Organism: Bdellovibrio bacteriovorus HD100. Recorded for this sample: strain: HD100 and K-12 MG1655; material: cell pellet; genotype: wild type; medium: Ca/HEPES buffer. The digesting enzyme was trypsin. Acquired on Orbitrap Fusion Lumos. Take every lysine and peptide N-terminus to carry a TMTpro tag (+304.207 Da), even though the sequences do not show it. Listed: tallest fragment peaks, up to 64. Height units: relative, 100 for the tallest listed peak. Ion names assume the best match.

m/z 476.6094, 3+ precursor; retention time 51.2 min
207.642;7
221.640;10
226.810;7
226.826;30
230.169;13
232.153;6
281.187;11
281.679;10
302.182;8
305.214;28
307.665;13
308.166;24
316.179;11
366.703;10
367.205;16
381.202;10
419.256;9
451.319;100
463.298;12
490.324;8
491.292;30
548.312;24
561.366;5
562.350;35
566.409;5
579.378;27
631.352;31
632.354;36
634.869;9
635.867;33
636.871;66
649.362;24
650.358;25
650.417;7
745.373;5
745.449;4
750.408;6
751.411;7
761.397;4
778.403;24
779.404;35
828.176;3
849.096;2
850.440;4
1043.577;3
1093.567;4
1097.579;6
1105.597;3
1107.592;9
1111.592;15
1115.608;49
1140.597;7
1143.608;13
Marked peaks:
mz,ion
451.319,y1
579.378,y2
650.417,y3
491.292,b1
548.312,b2
649.362,b3
778.403,b4
561.366,y2-H2O
562.350,y2-NH3
281.679,y2-NH3(2+)
631.352,b3-H2O
463.298,a1
750.408,a4
305.214,tag ion
Candidate: WGTEAQK, firm
Chemical formula: C52[13C]14H104N12[15N]4O18
Theoretical neutral mass: 1426.8066 Da
Precursor error: -0.1 ppm
Organism: Bdellovibrio bacteriovorus
Precursor neutral mass: 1426.806 Da
Order taken from the database: none